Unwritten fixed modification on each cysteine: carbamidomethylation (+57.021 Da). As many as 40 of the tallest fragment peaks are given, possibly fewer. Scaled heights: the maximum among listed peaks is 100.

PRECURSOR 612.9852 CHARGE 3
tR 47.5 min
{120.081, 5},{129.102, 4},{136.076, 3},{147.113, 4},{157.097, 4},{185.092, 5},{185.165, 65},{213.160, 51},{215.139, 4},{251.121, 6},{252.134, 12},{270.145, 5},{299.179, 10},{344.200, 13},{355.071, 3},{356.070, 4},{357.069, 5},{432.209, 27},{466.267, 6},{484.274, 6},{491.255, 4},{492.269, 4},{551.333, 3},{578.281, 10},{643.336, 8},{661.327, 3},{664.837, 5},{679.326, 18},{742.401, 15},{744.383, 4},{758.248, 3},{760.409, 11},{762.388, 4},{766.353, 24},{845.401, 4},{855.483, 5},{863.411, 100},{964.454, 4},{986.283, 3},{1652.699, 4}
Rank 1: VLMFPATLTPSTSSQEK
Assignment confidence: 99%
Modifications: none
Elemental formula: C81H133N19O27S
Calculated monoisotopic mass: 1835.9339 Da
Species: Homo sapiens
Peak annotations: y1+ = 147.113, y5+ = 578.281, y6+ = 679.326, y7+ = 766.353, y8+ = 863.411, y8++ = 432.209, y9+ = 964.454, b2+ = 213.160, b3+ = 344.200, b7+ = 760.409, y1-H2O+ = 129.102, y8-H2O+ = 845.401, y13-H2O++ = 664.837, b7-H2O+ = 742.401, b8-H2O+ = 855.483, a2+ = 185.165, internal-PS-CO = 157.097, internal-PS = 185.092, internal-TL = 215.139, internal-PAT-H2O = 252.134, internal-PAT = 270.145, internal-PATLT = 484.274, imm F = 120.081

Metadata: The sample derives from Homo sapiens. Proteins were digested with trypsin. Method used for fragmentation: HCD.